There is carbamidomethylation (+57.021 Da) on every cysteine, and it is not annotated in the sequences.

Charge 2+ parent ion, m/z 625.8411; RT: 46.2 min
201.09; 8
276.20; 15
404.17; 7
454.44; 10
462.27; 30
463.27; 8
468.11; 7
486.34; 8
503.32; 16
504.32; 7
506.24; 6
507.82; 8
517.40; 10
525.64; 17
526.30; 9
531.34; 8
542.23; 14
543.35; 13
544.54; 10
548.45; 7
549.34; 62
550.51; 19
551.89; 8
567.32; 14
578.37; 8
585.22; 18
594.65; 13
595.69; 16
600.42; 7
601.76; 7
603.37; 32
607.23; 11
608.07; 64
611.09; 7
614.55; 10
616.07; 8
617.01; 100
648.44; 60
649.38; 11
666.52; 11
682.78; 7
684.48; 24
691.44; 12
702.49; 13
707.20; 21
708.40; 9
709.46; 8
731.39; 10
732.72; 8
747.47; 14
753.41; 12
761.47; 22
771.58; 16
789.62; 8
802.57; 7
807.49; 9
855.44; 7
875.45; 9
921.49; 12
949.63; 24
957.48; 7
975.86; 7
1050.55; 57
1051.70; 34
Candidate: TVTSTLVSWTR (prob. 99%)
Modified residues: none
Calculated mass: 1249.6667 Da
Error: +0.8 ppm
Matched intensity: 51%
Backbone bonds with an ion: 7 of 10
Protein: DUF1838 domain-containing protein (ACA1_090280, L8GUQ6)
Protein positions: 200-210
Organism: Acanthamoeba castellanii
Measured neutral mass: 1249.668 Da
Order not fixed by the main ion series: T1-V2, S4-T5, T10-R11
Marked peaks: 201.09 b2; 276.20 y2; 462.27 y3; 463.27 y3 isotope; 531.34 y4-H2O; 549.34 y4; 550.51 y4 isotope; 603.37 b6; 617.01 prec-H2O++; 648.44 y5; 649.38 y5 isotope; 684.48 b7-H2O; 702.49 b7; 761.47 y6; 789.62 b8; 949.63 y8; 957.48 b9-H2O; 1050.55 y9; 1051.70 y9 isotope

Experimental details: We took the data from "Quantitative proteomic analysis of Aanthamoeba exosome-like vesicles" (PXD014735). The biological source of the sample is Acanthamoeba castellanii. EVs isolated from cell-free PYG culture medium by centrifugation and exosome isolation reagent; 10 µg protein reduced, alkylated, trypsin digested in solution, desalted; nanoLC-LTQ-Orbitrap, CID, label-free. Sample details: strain: ATCC 30010; material: extracellular vesicles from culture supernatant; medium: PYG medium (proteose peptone yeast extract glucose); extract: exosome-like vesicle protein, trypsin digest, desalted. The enzyme used for digestion was trypsin. Peptides were fragmented with CID and the spectra were recorded on LTQ Orbitrap. Low-resolution MS/MS; allow 0.5 m/z on fragment masses.